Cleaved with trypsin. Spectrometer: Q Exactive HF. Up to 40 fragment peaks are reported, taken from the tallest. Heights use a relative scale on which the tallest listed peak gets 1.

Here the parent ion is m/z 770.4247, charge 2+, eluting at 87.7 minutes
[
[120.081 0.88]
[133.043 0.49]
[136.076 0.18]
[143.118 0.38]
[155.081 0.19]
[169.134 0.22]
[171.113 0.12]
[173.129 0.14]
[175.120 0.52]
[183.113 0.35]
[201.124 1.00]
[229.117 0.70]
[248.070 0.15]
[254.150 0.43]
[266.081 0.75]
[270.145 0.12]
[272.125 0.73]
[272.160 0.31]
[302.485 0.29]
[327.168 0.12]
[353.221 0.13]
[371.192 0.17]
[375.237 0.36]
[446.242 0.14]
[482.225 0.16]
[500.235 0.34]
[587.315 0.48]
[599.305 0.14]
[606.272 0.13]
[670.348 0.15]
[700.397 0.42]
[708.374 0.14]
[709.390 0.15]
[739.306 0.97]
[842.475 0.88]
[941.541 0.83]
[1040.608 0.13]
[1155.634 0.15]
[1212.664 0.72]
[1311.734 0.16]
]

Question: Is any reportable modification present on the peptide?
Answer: No reportable modification.

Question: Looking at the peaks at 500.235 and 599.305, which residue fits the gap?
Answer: Gap: 99.070 | Match: valine (V) | Residue mass: 99.068

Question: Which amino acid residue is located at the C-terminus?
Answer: Arginine (R)

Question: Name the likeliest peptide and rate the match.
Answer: EVVGDVVAALPDSLR
Estimated probability: 99%

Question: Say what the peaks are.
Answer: [(201.124, "a2"), (842.475, "y8"), (941.541, "y9"), (272.125, "VGD internal"), (1212.664, "y12"), (229.117, "b2"), (175.120, "y1"), (587.315, "y5"), (700.397, "y6"), (143.118, "VA-CO internal"), (375.237, "y3"), (500.235, "b5"), (371.192, "VVGD internal"), (1311.734, "y13"), (482.225, "b5-H2O"), (1155.634, "y11"), (599.305, "b6"), (1040.608, "y10"), (353.221, "AALP internal"), (171.113, "VA internal")]

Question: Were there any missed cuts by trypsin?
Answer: Zero missed sites.

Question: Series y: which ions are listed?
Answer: y1, y3, y5, y6, y8, y9, y10, y11, y12 and y13.

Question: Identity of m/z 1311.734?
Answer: mz=1311.734; ion=y13; description=the last 13 residues (VGDVVAALPDSLR), charge 1+